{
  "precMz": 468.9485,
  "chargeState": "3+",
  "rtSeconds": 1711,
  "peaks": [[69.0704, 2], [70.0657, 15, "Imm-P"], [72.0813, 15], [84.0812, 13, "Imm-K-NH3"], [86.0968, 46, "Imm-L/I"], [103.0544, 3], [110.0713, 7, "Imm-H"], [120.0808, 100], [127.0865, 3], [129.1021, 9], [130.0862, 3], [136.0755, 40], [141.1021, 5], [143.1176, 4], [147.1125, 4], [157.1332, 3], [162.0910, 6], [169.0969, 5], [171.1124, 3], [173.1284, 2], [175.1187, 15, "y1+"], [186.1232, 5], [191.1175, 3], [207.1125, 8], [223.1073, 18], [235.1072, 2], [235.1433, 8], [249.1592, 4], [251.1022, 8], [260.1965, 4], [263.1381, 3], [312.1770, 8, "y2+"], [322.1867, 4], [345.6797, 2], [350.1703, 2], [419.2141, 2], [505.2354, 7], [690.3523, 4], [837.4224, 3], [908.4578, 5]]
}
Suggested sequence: KLAPTIGIAIDHR (prob. 60%)

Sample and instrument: Protein digestion was performed with trypsin. Fragmentation: HCD.